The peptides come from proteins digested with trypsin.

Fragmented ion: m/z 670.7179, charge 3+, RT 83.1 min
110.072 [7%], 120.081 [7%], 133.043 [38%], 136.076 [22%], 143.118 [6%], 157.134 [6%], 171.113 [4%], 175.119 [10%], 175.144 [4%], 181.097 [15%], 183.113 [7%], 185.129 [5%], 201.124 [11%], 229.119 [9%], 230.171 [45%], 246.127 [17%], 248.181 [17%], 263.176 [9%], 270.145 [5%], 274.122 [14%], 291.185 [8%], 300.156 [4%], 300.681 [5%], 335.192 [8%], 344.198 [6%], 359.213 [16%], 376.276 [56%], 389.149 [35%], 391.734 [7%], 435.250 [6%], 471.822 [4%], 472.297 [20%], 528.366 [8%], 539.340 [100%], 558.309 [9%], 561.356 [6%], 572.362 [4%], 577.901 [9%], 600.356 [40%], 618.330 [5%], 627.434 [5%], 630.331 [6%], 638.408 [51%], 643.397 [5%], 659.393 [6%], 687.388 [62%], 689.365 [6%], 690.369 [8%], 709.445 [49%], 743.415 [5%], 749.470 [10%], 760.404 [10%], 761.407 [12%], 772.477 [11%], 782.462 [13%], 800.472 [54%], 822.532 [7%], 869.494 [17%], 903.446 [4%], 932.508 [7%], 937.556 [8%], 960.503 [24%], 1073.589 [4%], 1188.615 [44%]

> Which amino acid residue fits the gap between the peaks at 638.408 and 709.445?
The difference is 71.037, which corresponds to alanine (A), residue mass 71.037.

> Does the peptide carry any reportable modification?
Yes, report a TMT 6/10/11-plex tag on the N-terminus, carbamidomethylation on C6 and a TMT 6/10/11-plex tag on K13.

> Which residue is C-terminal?
It is lysine (K).

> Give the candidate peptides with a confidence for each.
(+229.16)-ELQSLC(+57.02)LDIAVYK(+229.16), 99%

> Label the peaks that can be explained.
133.043 = imm(C(cam)), 136.076 = imm(Y), 143.118 = int. AV-28, 157.134 = int. IA-28, 171.113 = int. AV, 183.113 = int. SL-18, 185.129 = int. IA, 201.124 = int. SL, 229.119 = int. LD, 230.171 = whole tag, 246.127 = int. LC(+57.02)-28, 274.122 = int. LC(+57.02), 300.156 = int. DIA, 359.213 = b1, 376.276 = y1, 389.149 = int. C(+57.02)LD, 472.297 = b2, 539.340 = y2, 572.362 = a3, 600.356 = b3, 638.408 = y3, 659.393 = a4, 687.388 = b4, 709.445 = y4, 761.407 = y11-17^2+, 772.477 = a5, 782.462 = b5-18, 800.472 = b5, 822.532 = y5, 932.508 = a6, 937.556 = y6, 960.503 = b6, 1073.589 = b7, 1188.615 = b8